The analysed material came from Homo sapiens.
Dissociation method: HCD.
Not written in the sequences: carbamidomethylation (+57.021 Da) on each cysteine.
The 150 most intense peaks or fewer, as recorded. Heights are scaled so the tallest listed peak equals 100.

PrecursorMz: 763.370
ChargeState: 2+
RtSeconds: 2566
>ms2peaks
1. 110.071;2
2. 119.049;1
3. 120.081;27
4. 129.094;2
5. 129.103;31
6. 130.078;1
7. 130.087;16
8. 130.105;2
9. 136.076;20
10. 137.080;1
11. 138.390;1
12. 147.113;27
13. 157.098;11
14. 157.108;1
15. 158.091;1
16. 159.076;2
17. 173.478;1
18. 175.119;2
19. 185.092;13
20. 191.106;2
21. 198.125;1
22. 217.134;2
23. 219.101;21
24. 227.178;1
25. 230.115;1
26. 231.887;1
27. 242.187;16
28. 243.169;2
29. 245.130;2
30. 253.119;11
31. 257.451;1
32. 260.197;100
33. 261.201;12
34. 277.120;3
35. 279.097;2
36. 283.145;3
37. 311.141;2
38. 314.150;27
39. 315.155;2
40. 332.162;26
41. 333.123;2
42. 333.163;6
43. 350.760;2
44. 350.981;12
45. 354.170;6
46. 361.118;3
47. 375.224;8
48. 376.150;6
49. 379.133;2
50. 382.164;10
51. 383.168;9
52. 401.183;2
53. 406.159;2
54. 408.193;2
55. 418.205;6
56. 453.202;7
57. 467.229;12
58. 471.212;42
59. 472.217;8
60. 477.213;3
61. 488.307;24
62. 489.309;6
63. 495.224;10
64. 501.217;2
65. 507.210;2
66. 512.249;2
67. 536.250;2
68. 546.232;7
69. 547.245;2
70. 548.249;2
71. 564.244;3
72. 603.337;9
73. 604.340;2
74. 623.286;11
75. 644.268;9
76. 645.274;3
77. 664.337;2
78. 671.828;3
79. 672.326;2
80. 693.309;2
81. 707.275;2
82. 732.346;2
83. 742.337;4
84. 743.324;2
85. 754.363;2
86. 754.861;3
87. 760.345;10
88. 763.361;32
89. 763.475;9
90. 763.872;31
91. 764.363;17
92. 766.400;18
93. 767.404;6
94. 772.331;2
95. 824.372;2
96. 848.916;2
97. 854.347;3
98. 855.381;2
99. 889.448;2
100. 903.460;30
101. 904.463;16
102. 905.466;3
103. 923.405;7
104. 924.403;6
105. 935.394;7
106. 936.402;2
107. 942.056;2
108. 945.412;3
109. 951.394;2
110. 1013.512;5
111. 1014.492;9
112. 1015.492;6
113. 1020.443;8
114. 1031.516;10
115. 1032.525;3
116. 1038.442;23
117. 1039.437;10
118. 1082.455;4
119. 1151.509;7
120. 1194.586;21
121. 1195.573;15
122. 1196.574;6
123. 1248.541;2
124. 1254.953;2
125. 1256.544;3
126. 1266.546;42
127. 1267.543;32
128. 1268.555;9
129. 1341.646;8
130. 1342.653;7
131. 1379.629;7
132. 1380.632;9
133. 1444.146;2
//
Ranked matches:
1. SPFYQHYDLDLK, probability 0.99
Molecular formula: C72H100N16O21
Theoretical neutral mass: 1524.7249 Da
Intensity explained: 68%
Backbone bonds with an ion: 10 of 11
Protein match: Ribosomal protein S6 kinase alpha-5 (RPS6KA5, O75582)
Residues: 417-428
Observed mass: 1524.725 Da
Interpreted peaks:
147.113,y1
260.197,y2
375.224,y3
488.307,y4
603.337,y5
766.400,y6
903.460,y7
1031.516,y8
1194.586,y9
1341.646,y10
185.092,b2
332.162,b3
495.224,b4
623.286,b5
760.345,b6
923.405,b7
1038.442,b8
1151.509,b9
1266.546,b10
1379.629,b11
129.103,y1-H2O
130.087,y1-NH3
242.187,y2-H2O
243.169,y2-NH3
1013.512,y8-H2O
1014.492,y8-NH3
314.150,b3-H2O
477.213,b4-H2O
742.337,b6-H2O
743.324,b6-NH3
453.202,b7-H2O²⁺
1248.541,b10-H2O
157.098,a2
467.229,a4
732.346,a6
754.363,precursor-H2O²⁺
754.861,precursor-NH3²⁺
217.134,internal PF-CO
245.130,internal PF
279.097,internal YD
283.145,internal FY-CO
311.141,internal FY
408.193,internal PFY
507.210,internal YDLD
536.250,internal PFYQ
110.071,H immonium
120.081,F immonium
136.076,Y immonium
130.105,y1-H2O 13C
137.080,Y immonium 13C
261.201,y2 13C
315.155,b3-H2O 13C
333.163,b3 13C
489.309,y4 13C
604.340,y5 13C
767.404,y6 13C
904.463,y7 13C
905.466,y7 13C2
924.403,b7 13C
1015.492,y8-NH3 13C
1032.525,y8 13C
1039.437,b8 13C
1267.543,b10 13C
1268.555,b10 13C2
1342.653,y10 13C
1380.632,b11 13C